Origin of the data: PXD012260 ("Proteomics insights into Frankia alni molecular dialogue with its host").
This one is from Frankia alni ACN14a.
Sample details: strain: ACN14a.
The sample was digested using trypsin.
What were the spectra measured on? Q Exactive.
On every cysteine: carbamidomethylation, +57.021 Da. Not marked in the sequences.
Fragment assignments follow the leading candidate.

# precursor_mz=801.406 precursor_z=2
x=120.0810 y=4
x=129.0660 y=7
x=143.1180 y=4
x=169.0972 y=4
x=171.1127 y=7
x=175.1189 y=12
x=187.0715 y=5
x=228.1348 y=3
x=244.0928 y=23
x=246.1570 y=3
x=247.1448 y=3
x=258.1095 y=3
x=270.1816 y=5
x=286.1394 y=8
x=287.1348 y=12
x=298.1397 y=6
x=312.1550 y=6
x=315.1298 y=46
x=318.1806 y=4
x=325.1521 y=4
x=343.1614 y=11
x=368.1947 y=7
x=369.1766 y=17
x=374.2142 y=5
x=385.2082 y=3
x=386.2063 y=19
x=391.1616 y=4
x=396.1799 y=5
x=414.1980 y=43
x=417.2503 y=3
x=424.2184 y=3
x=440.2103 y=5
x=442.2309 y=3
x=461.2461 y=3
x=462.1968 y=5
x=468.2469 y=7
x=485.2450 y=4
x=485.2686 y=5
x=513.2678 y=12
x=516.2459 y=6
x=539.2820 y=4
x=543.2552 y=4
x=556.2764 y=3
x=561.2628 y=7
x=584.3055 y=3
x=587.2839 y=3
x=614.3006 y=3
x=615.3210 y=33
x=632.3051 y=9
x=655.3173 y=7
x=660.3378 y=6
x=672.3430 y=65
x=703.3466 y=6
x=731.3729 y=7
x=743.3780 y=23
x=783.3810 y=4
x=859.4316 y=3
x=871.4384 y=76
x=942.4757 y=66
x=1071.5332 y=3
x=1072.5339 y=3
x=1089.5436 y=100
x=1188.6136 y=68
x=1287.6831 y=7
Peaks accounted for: {"175.1189": "y1 +R", "246.1570": "y2 +A", "374.2142": "y4 +GA", "461.2461": "y5 +S", "615.3210": "y7 +PG", "672.3430": "y8 +G", "743.3780": "y9 +A", "871.4384": "y11 +AG", "942.4757": "y12 +A", "1089.5436": "y13 +F", "1188.6136": "y14 +V", "1287.6831": "y15 +V", "129.0660": "b2 +GA", "244.0928": "b3 +D", "315.1298": "b4 +A", "414.1980": "b5 +V", "513.2678": "b6 +V", "660.3378": "b7 +F", "731.3729": "b8 +A", "859.4316": "b10 +AG", "655.3173": "y8-NH3", "783.3810": "y10-NH3", "1071.5332": "y13-H2O", "287.1348": "a4", "386.2063": "a5", "485.2686": "a6", "143.1180": "internal-AV-CO", "171.1127": "internal-AV", "187.0715": "internal-AD", "247.1448": "internal-VF", "258.1095": "internal-ADA", "270.1816": "internal-AVV", "286.1394": "internal-DAV", "318.1806": "internal-VFA", "385.2082": "internal-DAVV", "417.2503": "internal-AVVF", "120.0810": "imm F", "1072.5339": "y13-H2O iso1"}
Match: GADAVVFAAGAGPGSGAAR (99%)
Chemical formula: C68H108N22O23
Calculated monoisotopic mass: 1600.7958 Da
Explained intensity: 83%
Bonds covered: 14 of 18
Species: Frankia alni
Observed mass: 1600.797 Da